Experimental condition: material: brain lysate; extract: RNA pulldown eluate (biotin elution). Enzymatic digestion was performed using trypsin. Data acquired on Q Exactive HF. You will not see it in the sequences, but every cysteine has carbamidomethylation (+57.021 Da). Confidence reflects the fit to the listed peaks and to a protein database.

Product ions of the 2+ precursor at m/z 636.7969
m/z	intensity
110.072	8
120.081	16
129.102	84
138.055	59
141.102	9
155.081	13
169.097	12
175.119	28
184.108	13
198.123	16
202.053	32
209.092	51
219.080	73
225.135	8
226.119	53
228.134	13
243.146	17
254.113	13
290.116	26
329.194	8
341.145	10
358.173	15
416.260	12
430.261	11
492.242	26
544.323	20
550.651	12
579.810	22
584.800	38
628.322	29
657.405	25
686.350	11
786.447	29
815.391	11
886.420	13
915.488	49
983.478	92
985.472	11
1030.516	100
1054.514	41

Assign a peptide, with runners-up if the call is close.
AM(ox)APAEEEVGPR - very strong

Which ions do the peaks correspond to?
m/z 175.12: y1
m/z 329.19: y3
m/z 686.35: y6
m/z 815.39: y7
m/z 886.42: y8
m/z 983.48: y9
m/z 492.24: y9^2
m/z 1054.51: y10
m/z 219.08: b2
m/z 290.12: b3
m/z 155.08: b2-64
m/z 226.12: b3-64

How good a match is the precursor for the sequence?
The expected m/z is 636.7981, making the error -1.8 ppm.